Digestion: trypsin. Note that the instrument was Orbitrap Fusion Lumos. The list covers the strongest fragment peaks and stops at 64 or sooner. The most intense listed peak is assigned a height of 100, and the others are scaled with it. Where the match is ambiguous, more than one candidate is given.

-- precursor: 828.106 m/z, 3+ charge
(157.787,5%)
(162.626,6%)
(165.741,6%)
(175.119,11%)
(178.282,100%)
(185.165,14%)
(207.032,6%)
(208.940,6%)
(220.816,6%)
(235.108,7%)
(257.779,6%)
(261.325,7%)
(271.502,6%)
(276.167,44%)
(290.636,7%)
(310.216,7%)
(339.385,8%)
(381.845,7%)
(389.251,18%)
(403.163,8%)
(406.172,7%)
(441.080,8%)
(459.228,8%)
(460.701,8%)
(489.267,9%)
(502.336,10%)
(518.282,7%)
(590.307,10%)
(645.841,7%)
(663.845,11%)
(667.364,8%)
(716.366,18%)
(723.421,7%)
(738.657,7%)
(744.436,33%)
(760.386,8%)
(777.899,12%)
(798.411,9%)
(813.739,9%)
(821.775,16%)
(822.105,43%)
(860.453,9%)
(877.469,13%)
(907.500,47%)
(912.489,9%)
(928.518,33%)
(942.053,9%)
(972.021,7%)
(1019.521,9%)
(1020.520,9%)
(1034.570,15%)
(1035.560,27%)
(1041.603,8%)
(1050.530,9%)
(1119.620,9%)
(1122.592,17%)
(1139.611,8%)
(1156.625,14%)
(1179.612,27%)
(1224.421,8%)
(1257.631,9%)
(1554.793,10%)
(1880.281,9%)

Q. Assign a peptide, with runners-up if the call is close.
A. LVNEM(+15.99)ILVLDFGSQYNQLITR (prob. 99%)

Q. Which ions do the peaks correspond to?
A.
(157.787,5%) [none]
(162.626,6%) [none]
(165.741,6%) [none]
(175.119,11%) [y1]
(178.282,100%) [none]
(185.165,14%) [a2]
(207.032,6%) [none]
(208.940,6%) [none]
(220.816,6%) [none]
(235.108,7%) [none]
(257.779,6%) [none]
(261.325,7%) [none]
(271.502,6%) [none]
(276.167,44%) [y2]
(290.636,7%) [none]
(310.216,7%) [none]
(339.385,8%) [none]
(381.845,7%) [none]
(389.251,18%) [y3]
(403.163,8%) [none]
(406.172,7%) [QYN internal]
(441.080,8%) [none]
(459.228,8%) [none]
(460.701,8%) [none]
(489.267,9%) [none]
(502.336,10%) [y4]
(518.282,7%) [y8^2]
(590.307,10%) [y10^2]
(645.841,7%) [none]
(663.845,11%) [y11^2]
(667.364,8%) [none]
(716.366,18%) [b6]
(723.421,7%) [none]
(738.657,7%) [none]
(744.436,33%) [y6]
(760.386,8%) [none]
(777.899,12%) [y13^2]
(798.411,9%) [none]
(813.739,9%) [none]
(821.775,16%) [none]
(822.105,43%) [precursor-H2O^3]
(860.453,9%) [none]
(877.469,13%) [none]
(907.500,47%) [y7]
(912.489,9%) [none]
(928.518,33%) [b8]
(942.053,9%) [none]
(972.021,7%) [none]
(1019.521,9%) [none]
(1020.520,9%) [none]
(1034.570,15%) [none]
(1035.560,27%) [y8]
(1041.603,8%) [b9]
(1050.530,9%) [none]
(1119.620,9%) [none]
(1122.592,17%) [y9]
(1139.611,8%) [b10-NH3]
(1156.625,14%) [b10]
(1179.612,27%) [y10]
(1224.421,8%) [none]
(1257.631,9%) [none]
(1554.793,10%) [y13]
(1880.281,9%) [none]

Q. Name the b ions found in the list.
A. b6, b8, b9 and b10.

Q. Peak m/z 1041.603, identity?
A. The ion b9 gives the peak at m/z 1041.603; it corresponds to the first 9 residues (LVNEMILVL), charge 1+.